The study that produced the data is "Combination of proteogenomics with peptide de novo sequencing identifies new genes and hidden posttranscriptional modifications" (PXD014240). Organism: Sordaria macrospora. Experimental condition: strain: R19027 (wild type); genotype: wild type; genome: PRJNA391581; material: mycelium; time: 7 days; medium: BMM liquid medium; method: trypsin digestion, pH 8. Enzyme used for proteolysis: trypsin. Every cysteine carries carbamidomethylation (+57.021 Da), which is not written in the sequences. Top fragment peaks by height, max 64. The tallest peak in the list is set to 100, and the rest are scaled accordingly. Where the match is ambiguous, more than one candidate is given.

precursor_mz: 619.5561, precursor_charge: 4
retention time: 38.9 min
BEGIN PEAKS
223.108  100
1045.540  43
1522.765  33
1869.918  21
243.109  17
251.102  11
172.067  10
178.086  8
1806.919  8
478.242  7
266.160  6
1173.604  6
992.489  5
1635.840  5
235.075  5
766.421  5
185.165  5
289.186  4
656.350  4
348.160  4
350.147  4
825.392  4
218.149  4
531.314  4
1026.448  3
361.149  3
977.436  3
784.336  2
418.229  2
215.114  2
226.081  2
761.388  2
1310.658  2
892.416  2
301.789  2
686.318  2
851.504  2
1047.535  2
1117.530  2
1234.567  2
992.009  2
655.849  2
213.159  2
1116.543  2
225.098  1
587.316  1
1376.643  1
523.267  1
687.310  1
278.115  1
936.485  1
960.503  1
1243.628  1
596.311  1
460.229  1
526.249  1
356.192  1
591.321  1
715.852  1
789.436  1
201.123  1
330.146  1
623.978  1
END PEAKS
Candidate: SYNGAISM[+15.9949]LPDHKPCGTVLEAAK
ID confidence: near certain, 99%
Mods: oxidation on M8; Molecular formula: C106H171N29O35S2; Monoisotopic mass: 2474.1934 Da; Precursor error: +0.8 ppm; Matched intensity: 74%; Bonds covered: 12 of 22; Protein's organism: Sordaria macrospora; Neutral mass: 2474.195 Da
Explained peaks:
BEGIN PEAKS
223.108  100 (a2)
1045.540  43 (y10)
1522.765  33 (y14)
1869.918  21 (y17)
243.109  17 (int NGA)
251.102  11 (b2)
172.067  10 (unknown)
178.086  8 (unknown)
1806.919  8 (unknown)
478.242  7 (int PDHK)
266.160  6 (y5²⁺)
1173.604  6 (unknown)
992.489  5 (unknown)
1635.840  5 (y15)
235.075  5 (int SM[+15.9949])
766.421  5 (unknown)
185.165  5 (int VL-CO)
289.186  4 (y3)
656.350  4 (unknown)
348.160  4 (int ISM[+15.9949])
350.147  4 (int PDH)
825.392  4 (unknown)
218.149  4 (y2)
531.314  4 (y5)
1026.448  3 (unknown)
361.149  3 (unknown)
977.436  3 (unknown)
784.336  2 (unknown)
418.229  2 (y4)
215.114  2 (unknown)
226.081  2 (unknown)
761.388  2 (unknown)
1310.658  2 (unknown)
892.416  2 (unknown)
301.789  2 (unknown)
686.318  2 (unknown)
851.504  2 (unknown)
1047.535  2 (unknown)
1117.530  2 (unknown)
1234.567  2 (unknown)
992.009  2 (y18²⁺)
655.849  2 (y12²⁺)
213.159  2 (int VL)
1116.543  2 (unknown)
225.098  1 (unknown)
587.316  1 (y11²⁺)
1376.643  1 (unknown)
523.267  1 (y10²⁺)
687.310  1 (unknown)
278.115  1 (int YN)
936.485  1 (unknown)
960.503  1 (unknown)
1243.628  1 (unknown)
596.311  1 (unknown)
460.229  1 (unknown)
526.249  1 (unknown)
356.192  1 (int NGAI)
591.321  1 (unknown)
715.852  1 (unknown)
789.436  1 (unknown)
201.123  1 (y2-NH3)
330.146  1 (int ISM[+15.9949]-H2O)
623.978  1 (y17³⁺)
END PEAKS
Probable second peptide in the scan: RQPDVIGISGFSADTHR (3+, m/z 619.32): b5 596.31, y6 686.32, b7 766.42, y9 977.44